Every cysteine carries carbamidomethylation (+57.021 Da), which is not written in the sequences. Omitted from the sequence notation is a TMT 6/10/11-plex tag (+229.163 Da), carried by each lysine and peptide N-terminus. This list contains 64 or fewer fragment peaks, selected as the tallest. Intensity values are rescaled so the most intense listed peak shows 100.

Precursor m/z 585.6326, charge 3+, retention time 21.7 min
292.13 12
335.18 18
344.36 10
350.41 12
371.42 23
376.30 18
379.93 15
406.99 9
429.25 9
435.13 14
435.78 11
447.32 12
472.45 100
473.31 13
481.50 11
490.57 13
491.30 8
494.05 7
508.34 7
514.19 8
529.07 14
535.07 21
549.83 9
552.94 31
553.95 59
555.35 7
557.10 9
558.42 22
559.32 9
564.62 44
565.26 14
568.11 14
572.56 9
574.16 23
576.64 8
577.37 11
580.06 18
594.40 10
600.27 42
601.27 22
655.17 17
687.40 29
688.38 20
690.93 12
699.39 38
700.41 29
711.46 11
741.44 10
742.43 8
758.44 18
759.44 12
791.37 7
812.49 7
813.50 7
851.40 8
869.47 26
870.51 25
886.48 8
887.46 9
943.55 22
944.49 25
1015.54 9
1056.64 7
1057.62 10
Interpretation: AQEEAQGLVQHCR
Estimated confidence: secure, 99%
Other candidates: nothing close
Molecular formula: C69[13C]4H120N23[15N]O24S
Precursor mass error: +1.5 ppm
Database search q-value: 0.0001
Species: Homo sapiens
Precursor neutral mass: 1753.876 Da
Fragment ions:
292.13 12 ?
335.18 18 y2
344.36 10 ?
350.41 12 y5^2+
371.42 23 ?
376.30 18 ?
379.93 15 ?
406.99 9 y6^2+
429.25 9 b2
435.13 14 ?
435.78 11 ?
447.32 12 ?
472.45 100 b7^2+
473.31 13 ?
481.50 11 ?
490.57 13 ?
491.30 8 ?
494.05 7 ?
508.34 7 ?
514.19 8 ?
529.07 14 b8^2+
535.07 21 y9^2+
549.83 9 ?
552.94 31 ?
553.95 59 ?
555.35 7 ?
557.10 9 ?
558.42 22 b3
559.32 9 b3 isotope
564.62 44 ?
565.26 14 ?
568.11 14 ?
572.56 9 ?
574.16 23 ?
576.64 8 ?
577.37 11 ?
580.06 18 ?
594.40 10 ?
600.27 42 y4
601.27 22 y4 isotope
655.17 17 ?
687.40 29 b4
688.38 20 ?
690.93 12 ?
699.39 38 y5
700.41 29 ?
711.46 11 ?
741.44 10 b5-NH3
742.43 8 ?
758.44 18 b5
759.44 12 ?
791.37 7 b12^2+
812.49 7 y6
813.50 7 ?
851.40 8 ?
869.47 26 y7
870.51 25 ?
886.48 8 b6
887.46 9 ?
943.55 22 b7
944.49 25 ?
1015.54 9 ?
1056.64 7 b8
1057.62 10 ?

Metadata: The sample was prepared from Homo sapiens. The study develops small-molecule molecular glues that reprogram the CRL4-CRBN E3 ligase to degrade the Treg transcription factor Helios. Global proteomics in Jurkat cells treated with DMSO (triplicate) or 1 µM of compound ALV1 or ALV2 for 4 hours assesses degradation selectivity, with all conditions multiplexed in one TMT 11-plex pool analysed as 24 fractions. Protease for the digest: trypsin. Mass spectrometer: Orbitrap Fusion Lumos. Fragmentation method: CID. MS2 resolution: low (0.5 m/z tolerance).